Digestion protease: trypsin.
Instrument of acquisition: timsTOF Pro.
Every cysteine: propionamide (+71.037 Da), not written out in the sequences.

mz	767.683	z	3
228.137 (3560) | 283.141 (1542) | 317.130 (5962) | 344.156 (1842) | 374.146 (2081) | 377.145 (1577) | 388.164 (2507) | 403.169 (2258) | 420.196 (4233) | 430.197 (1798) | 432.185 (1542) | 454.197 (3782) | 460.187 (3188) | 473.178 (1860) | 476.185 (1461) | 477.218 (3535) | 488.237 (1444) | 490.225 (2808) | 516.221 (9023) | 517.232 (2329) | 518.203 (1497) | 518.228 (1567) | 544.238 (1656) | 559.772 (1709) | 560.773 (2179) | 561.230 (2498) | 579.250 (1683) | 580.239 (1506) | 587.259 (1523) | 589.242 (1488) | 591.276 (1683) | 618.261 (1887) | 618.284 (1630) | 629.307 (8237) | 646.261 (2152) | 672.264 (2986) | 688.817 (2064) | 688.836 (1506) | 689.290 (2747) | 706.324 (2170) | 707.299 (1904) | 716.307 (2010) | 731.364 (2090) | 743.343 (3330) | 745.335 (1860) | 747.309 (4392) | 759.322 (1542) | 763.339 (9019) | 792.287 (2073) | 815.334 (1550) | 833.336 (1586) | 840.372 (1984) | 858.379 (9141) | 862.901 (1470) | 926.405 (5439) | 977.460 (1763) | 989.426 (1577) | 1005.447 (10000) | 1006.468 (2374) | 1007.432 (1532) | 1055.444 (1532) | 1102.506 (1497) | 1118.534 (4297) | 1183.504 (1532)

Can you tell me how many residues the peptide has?
20 residues in total.

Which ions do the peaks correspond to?
420.196 -> y3+, 477.218 -> y4+, 706.324 -> y6+, 763.339 -> y7+, 926.405 -> y8+, 1055.444 -> y9+, 1183.504 -> y10+, 317.130 -> b3+, 388.164 -> b4+, 516.221 -> b5+, 629.307 -> b6+, 743.343 -> b7+, 858.379 -> b8+, 1005.447 -> b9+, 1118.534 -> b10+, 403.169 -> y3-NH3+, 460.187 -> y4-NH3+, 689.290 -> y6-NH3+, 745.335 -> y7-H2O+, 840.372 -> b8-H2O+, 344.156 -> internal-GTQG, 377.145 -> internal-NDF

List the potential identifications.
AACAQLNDFLQEYGTQGCQV
Match probability: 99%

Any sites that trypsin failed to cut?
The peptide contains none.

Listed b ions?
b3, b4, b5, b6, b7, b8, b9 and b10.

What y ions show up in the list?
y3, y4, y6, y7, y8, y9 and y10.